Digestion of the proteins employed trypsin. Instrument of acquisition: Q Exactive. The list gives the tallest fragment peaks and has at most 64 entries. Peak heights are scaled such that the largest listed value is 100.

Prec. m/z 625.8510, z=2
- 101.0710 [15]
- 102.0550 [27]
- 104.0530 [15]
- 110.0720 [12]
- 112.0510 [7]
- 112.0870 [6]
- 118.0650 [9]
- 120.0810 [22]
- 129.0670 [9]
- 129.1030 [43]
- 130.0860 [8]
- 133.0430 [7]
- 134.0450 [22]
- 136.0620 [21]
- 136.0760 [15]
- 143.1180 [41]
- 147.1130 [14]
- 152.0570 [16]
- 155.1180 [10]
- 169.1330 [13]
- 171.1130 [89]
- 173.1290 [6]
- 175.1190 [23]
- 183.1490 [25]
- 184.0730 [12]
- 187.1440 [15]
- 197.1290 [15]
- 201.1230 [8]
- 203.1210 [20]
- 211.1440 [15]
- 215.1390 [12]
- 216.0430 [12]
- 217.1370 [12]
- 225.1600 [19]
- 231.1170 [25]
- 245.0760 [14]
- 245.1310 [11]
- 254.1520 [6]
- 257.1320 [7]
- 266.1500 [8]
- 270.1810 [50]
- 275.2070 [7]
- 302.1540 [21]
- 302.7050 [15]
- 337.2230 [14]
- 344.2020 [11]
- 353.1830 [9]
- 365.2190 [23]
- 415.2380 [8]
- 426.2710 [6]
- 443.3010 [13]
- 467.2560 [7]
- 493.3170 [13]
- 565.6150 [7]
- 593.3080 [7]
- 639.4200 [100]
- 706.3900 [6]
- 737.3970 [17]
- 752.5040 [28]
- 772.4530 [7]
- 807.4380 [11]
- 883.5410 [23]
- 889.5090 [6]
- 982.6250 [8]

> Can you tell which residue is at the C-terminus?
That is lysine (K).

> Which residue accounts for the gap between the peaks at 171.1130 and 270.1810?
The spacing comes out at 99.0680. That corresponds to valine (V), residue mass 99.0684.

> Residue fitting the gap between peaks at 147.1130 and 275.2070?
Between the peaks lies a gap of 128.0940, matching lysine (K), for which the residue mass is 128.0950.

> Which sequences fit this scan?
1. VAVMLPVS[Phospho]VKK (prob. 99%)

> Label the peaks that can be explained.
639.42 -> y6-H3PO4, 171.11 -> b2, 270.18 -> b3, 129.10 -> y1-H2O, 143.12 -> a2, 752.50 -> y7-H3PO4, 883.54 -> y8-H3PO4, 302.15 -> int AVM, 737.40 -> y6, 104.05 -> imm M, 147.11 -> y1, 443.30 -> y4-H3PO4, 344.20 -> int VML, 415.24 -> int AVML, 130.09 -> y1-NH3, 275.21 -> y2

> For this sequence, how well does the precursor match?
m/z calculated: 625.8507. Resulting error: +0.4 ppm.

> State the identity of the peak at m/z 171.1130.
The ion observed at m/z 171.1130 is b2. It represents the first 2 residues (VA), charge 1+.